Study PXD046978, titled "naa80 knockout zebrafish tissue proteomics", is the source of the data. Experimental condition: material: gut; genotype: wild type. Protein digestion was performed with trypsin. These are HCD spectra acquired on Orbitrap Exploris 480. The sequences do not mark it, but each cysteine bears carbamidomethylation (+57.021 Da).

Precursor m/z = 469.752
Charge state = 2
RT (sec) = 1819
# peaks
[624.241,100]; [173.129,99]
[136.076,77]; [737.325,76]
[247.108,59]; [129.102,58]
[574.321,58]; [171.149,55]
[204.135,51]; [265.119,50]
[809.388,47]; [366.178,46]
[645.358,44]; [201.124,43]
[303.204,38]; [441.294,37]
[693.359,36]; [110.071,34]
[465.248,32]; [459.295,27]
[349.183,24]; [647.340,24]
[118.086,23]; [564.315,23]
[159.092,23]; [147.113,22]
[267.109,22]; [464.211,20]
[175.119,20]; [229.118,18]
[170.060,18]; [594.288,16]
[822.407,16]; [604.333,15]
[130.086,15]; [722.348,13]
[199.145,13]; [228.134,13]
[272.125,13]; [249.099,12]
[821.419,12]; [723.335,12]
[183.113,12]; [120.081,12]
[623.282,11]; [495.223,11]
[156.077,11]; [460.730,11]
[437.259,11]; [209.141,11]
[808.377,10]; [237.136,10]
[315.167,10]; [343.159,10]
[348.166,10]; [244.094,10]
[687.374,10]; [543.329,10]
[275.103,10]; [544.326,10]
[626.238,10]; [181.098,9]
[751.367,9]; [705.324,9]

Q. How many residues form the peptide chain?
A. 8 residues in total.

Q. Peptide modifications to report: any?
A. None to report.

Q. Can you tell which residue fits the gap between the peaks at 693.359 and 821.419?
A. Between the peaks lies a gap of 128.060, matching glutamine (Q), for which the residue mass is 128.059.

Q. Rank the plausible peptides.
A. VVEHVEQV
Match probability: 0.98

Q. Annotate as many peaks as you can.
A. a2 = 171.149, b6 = 693.359, imm H = 110.071, b4 = 465.248, y1 = 118.086, b5 = 564.315, y2-17 = 229.118, y5-17 = 594.288, y7-17 = 822.407, y6-18 = 722.348, b2 = 199.145, y2-18 = 228.134, b7 = 821.419, y6-17 = 723.335

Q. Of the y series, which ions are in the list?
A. y1.

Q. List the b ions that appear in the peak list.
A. b2, b4, b5, b6 and b7.

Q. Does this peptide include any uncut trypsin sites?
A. No missed cleavages.